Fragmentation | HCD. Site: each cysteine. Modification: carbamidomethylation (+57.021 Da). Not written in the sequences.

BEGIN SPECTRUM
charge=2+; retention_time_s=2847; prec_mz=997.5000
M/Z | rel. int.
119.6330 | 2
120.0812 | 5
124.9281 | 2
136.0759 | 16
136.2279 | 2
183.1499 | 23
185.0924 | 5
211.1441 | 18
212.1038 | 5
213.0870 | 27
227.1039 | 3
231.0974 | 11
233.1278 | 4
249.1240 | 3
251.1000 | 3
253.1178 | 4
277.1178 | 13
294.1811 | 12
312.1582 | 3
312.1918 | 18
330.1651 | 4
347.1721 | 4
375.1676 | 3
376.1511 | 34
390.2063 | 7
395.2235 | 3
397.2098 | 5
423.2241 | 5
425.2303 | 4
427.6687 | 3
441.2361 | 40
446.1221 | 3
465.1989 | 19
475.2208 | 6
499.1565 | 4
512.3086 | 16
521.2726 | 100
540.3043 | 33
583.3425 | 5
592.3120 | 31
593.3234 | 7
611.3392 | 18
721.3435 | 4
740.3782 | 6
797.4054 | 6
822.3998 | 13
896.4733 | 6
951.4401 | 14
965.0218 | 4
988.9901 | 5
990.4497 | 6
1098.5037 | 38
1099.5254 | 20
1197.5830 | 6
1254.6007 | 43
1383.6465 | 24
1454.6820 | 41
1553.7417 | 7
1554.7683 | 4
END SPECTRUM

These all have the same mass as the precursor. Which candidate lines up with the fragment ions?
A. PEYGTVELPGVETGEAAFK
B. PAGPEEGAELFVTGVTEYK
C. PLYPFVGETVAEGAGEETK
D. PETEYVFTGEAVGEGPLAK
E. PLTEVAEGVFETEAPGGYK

It is E, PLTEVAEGVFETEAPGGYK.

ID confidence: 0.90
Fragment matches:
120.0812,imm. F
136.0759,imm. Y
183.1499,a2
211.1441,b2
212.1038,int(PGG)
213.0870,int(TE-H2O)
231.0974,int(TE)
249.1240,int(FE-CO)
277.1178,int(FE)
294.1811,b3-H2O
312.1582,int(TEV-H2O)
312.1918,b3
330.1651,int(TEV)
375.1676,int(PGGY)
423.2241,b4-H2O
441.2361,b4
512.3086,a5
521.2726,y5
540.3043,b5
583.3425,a6
592.3120,y6
593.3234,b6-H2O
611.3392,b6
721.3435,y7
740.3782,b7
797.4054,b8
822.3998,y8
896.4733,b9
951.4401,y9
988.9901,prec-NH3 2+
1098.5037,y10
1197.5830,y11
1254.6007,y12
1383.6465,y13
1454.6820,y14
1553.7417,y15